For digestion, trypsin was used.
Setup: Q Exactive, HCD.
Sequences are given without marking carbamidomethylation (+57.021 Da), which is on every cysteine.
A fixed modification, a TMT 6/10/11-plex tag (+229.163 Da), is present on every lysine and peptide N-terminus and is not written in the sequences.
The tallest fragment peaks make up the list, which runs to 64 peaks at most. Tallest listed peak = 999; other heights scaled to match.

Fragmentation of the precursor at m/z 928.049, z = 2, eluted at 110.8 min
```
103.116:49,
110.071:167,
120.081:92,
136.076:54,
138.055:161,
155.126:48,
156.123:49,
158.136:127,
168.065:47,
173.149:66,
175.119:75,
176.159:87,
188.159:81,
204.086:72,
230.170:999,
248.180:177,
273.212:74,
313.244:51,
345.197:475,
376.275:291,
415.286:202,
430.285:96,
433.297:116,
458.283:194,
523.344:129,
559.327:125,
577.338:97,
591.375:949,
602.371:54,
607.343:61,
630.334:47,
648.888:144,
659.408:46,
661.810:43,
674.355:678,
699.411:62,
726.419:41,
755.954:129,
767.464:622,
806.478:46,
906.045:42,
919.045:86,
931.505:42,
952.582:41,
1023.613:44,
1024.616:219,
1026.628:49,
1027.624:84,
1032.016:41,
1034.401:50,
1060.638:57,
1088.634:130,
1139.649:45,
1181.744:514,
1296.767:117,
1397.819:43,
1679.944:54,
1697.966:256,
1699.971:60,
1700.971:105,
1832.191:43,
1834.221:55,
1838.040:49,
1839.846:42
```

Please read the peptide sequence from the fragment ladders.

With a charge of 2+, the precursor at m/z 928.049 amounts to 1854.083 Da as a neutral molecule.

y ions read from the C-terminal end; the starting point is water plus a proton (19.018):
y1 376.275: +357.257 = K(+229.16)
y2 523.344: +147.069 = F
y4 767.464: +244.120 = a gap that may be F + P, or L/I + M (this step gives no order)
y6 1181.744: +414.280 = a gap that may be G + K(+229.16) (this step gives no order)
y7 1296.767: +115.023 = tentatively D
y8 1397.819: +101.052 = T
Beyond the last y ion, up to the whole peptide (MH+): 457.27 = a gap that may be D + L/I, or E + V, or M + P, after taking off the terminal +229.16 (this step gives no order)

Start at 1.007 (a proton) and follow the b series from the N-terminus:
b1 345.197: +344.190 = D with the terminal +229.16
b2 458.283: +113.086 = L/I
b3 559.327: +101.044 = T
b4 674.355: +115.028 = tentatively D
b6 1088.634: +414.279 = a gap that may be G + K(+229.16) (this step gives no order)

Putting the steps together: DLT<115.028><414.279><244.120>FK. This is not a full sequence. L = Leu or Ile.

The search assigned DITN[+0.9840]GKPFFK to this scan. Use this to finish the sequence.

Gap 115.028 -> N[+0.9840] (115.027)
Gap 414.279 -> GK[+229.1629] (414.279)
Gap 244.120 -> PF (244.121)
Peptide mass: 1854.086 Da (calculated).

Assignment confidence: very strong
Interpreted peaks:
m/z 376.275: y1
m/z 523.344: y2
m/z 767.464: y4
m/z 1181.744: y6
m/z 591.375: y6++
m/z 1296.767: y7
m/z 648.888: y7++
m/z 1397.819: y8
m/z 699.411: y8++
m/z 755.954: y9++
m/z 345.197: b1
m/z 458.283: b2
m/z 559.327: b3
m/z 674.355: b4
m/z 1088.634: b6
m/z 430.285: a2
m/z 1060.638: a6
m/z 919.045: prec-H2O++
m/z 415.286: internal GK
m/z 659.408: internal GKPF
m/z 120.081: Imm-F
m/z 230.170: whole tag